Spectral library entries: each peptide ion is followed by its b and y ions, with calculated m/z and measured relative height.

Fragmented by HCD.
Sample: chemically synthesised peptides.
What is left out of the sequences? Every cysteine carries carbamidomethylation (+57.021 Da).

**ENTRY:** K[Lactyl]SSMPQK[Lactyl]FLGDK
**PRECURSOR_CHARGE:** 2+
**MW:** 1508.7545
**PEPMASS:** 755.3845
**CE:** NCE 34
mass/charge	rel_int	Annotation
147.113	10	y1
262.140	4	y2
288.155	34	b2
319.161	21	y3
375.187	81	b3
432.245	18	y4
466.231	1	b7 2+
502.774	12	y8 2+
506.228	2	b4
579.314	25	y5
731.339	1	b6
779.430	20	y6
907.488	5	y7
1004.541	100	y8
1135.582	13	y9
1222.614	26	y10
1309.646	16	y11

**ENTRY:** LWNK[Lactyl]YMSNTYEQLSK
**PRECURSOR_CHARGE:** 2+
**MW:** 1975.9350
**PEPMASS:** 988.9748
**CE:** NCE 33
mass/charge	rel_int	Annotation
147.113	22	y1
234.145	31	y2
300.171	91	b2
347.229	25	y3
414.214	34	b3
475.287	31	y4
604.330	34	y5
614.330	34	b4
767.393	32	y6
868.441	23	y7
982.484	26	y8
1069.516	73	y9
1200.557	100	y10
1363.620	98	y11
1563.736	22	y12
1677.779	29	y13

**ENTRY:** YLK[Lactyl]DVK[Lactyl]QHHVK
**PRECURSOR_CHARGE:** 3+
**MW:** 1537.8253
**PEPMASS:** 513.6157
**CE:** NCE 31
mass/charge	rel_int	Annotation
147.113	51	y1
239.139	1	b3 2+
246.181	18	y2
277.155	16	b2
324.682	3	y5 2+
383.240	22	y3
424.741	4	y6 2+
474.275	14	y7 2+
477.271	15	b3
520.299	17	y4
531.788	18	y8 2+
592.298	2	b4
631.846	100	y9 2+
648.358	10	y5
688.388	32	y10 2+
691.366	2	b5
696.867	2	b10 2+
848.474	12	y6
891.482	1	b6
947.542	6	y7
1062.569	14	y8

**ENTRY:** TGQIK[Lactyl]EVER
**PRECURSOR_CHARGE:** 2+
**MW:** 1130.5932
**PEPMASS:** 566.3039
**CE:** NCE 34
mass/charge	rel_int	Annotation
159.076	16	b2
175.119	18	y1
287.135	39	b3
304.162	12	y2
366.698	6	y5 2+
400.219	5	b4
403.230	17	y3
423.240	5	y6 2+
487.269	1	y7 2+
515.780	1	y8 2+
532.273	45	y4
600.335	1	b5
729.378	1	b6
732.389	100	y5
828.446	1	b7
845.473	72	y6
957.489	4	b8
973.531	12	y7
1030.553	9	y8

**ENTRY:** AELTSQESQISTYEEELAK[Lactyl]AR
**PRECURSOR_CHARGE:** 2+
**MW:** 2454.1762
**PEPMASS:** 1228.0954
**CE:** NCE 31
mass/charge	rel_int	Annotation
175.119	39	y1
201.087	17	b2
246.156	24	y2
314.171	11	b3
415.219	14	b4
446.272	16	y3
502.251	11	b5
517.309	23	y4
630.309	7	b6
630.393	8	y5
759.352	10	b7
759.436	11	y6
846.384	9	b8
888.479	10	y7
974.443	17	b9
977.474	4	y16 2+
1017.521	29	y8
1087.527	29	b10
1174.559	3	b11
1180.584	19	y9
1192.577	2	y20 2+
1281.632	29	y10
1368.664	100	y11
1438.670	2	b13
1481.748	29	y12
1609.807	10	y13
1696.755	2	b15
1696.839	6	y14
1825.881	4	y15

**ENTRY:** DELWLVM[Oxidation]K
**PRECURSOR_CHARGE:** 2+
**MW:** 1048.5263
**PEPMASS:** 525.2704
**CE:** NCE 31
mass/charge	rel_int	Annotation
147.113	44	y1
245.077	100	b2
294.148	31	y2
346.694	11	y5 2+
358.161	12	b3
393.217	21	y3
506.301	34	y4
544.240	14	b4
657.324	9	b5
692.380	33	y5
756.393	2	b6
805.464	15	y6

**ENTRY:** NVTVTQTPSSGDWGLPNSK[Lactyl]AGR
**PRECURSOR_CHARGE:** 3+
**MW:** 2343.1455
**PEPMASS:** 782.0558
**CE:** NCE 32
mass/charge	rel_int	Annotation
175.119	17	y1
214.119	15	b2
232.140	8	y2
303.178	4	y3
315.166	6	b3
401.214	35	y7 2+
414.235	2	b4
457.756	2	y8 2+
486.267	1	y9 2+
503.294	4	y4
515.282	3	b5
579.307	1	y10 2+
590.326	8	y5
643.341	9	b6
665.331	13	y12 2+
704.369	13	y6
744.389	7	b7
752.363	1	y14 2+
800.889	2	y15 2+
801.421	100	y7
841.441	1	b8
914.505	6	y8
928.473	4	b9
971.527	10	y9
1015.500	1	y19 2+
1015.505	1	b10
1021.495	1	b19 2+
1157.606	2	y10
1187.554	2	b12
1272.633	1	y11
1329.655	1	y12
1373.633	1	b13
1416.687	2	y13
1503.719	1	y14
1543.739	1	b15
1600.771	3	y15

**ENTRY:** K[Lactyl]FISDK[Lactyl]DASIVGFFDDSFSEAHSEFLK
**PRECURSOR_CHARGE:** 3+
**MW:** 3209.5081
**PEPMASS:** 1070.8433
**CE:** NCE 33
mass/charge	rel_int	Annotation
147.113	77	y1
260.197	29	y2
348.192	100	b2
407.265	17	y3
461.276	51	b3
524.259	50	y9 2+
525.261	30	b8 2+
623.340	39	y5
663.335	24	b5
760.399	44	y6
831.436	21	y7
960.479	20	y8
978.478	18	b7
1047.510	39	y9
1190.547	21	b20 2+
1194.579	29	y10
1281.611	34	y11
1396.638	21	y12
1405.721	23	b12
1658.733	16	y14

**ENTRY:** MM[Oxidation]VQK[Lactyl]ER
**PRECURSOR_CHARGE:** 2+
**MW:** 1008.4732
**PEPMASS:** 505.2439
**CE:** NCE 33
mass/charge	rel_int	Annotation
175.119	100	y1
279.083	22	b2
304.162	8	y2
378.152	4	b3
504.278	19	y3
632.336	47	y4
731.405	85	y5
878.440	8	y6

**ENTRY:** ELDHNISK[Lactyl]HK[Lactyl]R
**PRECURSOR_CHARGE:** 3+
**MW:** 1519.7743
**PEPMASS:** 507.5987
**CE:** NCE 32
mass/charge	rel_int	Annotation
175.119	100	y1
243.134	5	b2
248.114	3	b4 2+
256.651	21	y3 2+
305.135	4	b5 2+
356.709	13	y4 2+
358.161	1	b3
375.235	32	y2
456.767	9	y6 2+
495.220	2	b4
512.294	57	y3
513.788	19	y7 2+
582.318	23	y8 2+
609.263	5	b5
639.831	37	y9 2+
673.839	2	b10 2+
696.373	10	y10 2+
712.410	16	y4
722.347	3	b6
799.442	28	y5
809.379	6	b7
912.526	1	y6
1026.569	7	y7

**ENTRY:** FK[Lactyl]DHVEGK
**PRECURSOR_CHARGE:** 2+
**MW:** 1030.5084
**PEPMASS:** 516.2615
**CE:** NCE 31
mass/charge	rel_int	Annotation
147.113	100	y1
204.134	92	y2
300.642	5	b4 2+
333.177	29	y3
348.192	26	b2
350.177	2	b5 2+
432.245	27	y4
463.219	5	b3
569.304	15	y5
600.278	24	b4
684.331	18	y6
699.346	1	b5
828.389	9	b6
884.447	12	y7
885.410	1	b7